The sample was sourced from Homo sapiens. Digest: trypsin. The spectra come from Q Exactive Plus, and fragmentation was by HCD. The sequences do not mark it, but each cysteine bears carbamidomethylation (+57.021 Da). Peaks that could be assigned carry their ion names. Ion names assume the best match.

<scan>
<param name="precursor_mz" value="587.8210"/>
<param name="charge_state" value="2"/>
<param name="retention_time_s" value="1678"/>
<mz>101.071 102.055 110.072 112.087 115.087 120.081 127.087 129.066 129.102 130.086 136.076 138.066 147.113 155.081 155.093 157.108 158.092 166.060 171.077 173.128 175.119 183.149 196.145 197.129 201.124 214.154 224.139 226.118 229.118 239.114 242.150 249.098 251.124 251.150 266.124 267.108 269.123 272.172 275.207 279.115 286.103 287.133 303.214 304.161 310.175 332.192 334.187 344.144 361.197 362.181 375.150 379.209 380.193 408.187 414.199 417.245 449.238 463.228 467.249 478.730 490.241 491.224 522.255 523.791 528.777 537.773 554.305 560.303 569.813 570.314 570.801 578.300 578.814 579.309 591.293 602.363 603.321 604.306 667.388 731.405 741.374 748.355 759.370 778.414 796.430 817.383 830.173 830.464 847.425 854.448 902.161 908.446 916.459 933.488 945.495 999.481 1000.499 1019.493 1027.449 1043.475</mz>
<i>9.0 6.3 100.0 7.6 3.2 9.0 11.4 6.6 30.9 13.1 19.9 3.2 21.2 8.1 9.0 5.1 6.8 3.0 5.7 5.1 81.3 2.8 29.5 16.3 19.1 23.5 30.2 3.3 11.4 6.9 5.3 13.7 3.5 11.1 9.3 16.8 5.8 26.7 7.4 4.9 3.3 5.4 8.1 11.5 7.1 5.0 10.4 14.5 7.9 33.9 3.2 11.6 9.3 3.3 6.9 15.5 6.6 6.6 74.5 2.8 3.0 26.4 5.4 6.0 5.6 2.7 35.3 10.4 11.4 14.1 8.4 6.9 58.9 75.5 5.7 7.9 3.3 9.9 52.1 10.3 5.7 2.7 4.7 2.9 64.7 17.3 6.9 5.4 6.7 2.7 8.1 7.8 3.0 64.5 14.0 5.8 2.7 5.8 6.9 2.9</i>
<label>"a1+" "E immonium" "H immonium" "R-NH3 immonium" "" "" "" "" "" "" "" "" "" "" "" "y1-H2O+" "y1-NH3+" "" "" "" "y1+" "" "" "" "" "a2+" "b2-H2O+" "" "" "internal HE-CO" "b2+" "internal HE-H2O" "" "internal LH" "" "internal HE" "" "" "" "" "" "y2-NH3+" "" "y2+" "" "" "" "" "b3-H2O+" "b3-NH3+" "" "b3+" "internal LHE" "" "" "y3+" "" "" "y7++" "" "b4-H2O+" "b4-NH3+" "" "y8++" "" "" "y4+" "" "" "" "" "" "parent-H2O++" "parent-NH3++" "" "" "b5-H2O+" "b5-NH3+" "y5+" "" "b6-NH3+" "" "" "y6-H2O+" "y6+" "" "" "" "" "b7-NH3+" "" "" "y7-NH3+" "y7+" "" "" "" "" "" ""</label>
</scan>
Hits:
  QLHELHLER - high
Modified residues: none | Molecular formula: C51H83N17O15 | Theoretical neutral mass: 1173.6255 Da | Precursor error: +1.7 ppm